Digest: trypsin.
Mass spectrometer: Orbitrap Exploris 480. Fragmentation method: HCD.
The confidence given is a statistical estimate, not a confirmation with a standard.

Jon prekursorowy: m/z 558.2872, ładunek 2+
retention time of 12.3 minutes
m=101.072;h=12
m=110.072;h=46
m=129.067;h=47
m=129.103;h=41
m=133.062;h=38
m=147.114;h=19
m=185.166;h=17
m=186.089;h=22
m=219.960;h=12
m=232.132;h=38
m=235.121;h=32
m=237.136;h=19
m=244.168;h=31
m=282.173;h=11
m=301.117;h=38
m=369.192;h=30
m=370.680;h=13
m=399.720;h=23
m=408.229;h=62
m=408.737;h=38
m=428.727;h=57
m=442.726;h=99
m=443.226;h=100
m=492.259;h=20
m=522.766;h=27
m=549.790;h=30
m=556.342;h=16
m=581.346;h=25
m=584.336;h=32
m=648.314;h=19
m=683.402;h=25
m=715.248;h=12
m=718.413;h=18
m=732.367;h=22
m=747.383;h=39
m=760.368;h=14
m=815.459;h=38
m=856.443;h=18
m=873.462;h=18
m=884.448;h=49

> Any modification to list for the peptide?
None.

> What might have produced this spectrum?
AGGDPHLVHVN
P(correct): 0.99

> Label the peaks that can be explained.
443.226 (b9 2+ iso1); 442.726 (b9 2+); 408.229 (y7 2+); 884.448 (b9); 129.067 (b2); 110.072 (imm H); 747.383 (b8); 133.062 (y1); 815.459 (y7); 301.117 (b4); 232.132 (y2); 584.336 (internal-PHLVH); 235.121 (internal-PH); 369.192 (y3); 522.766 (y10 2+); 683.402 (internal-PHLVHV); 581.346 (y5); 399.720 (y7-NH3 2+); 186.089 (b3); 492.259 (b10 2+); 648.314 (b7); 237.136 (internal-VH); 856.443 (a9); 718.413 (y6); 101.072 (a2)

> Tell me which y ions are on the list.
y1, y2, y3, y5, y6, y7 and y10.

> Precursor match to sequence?
m/z (calc) = 558.2833; error = +7.1 ppm.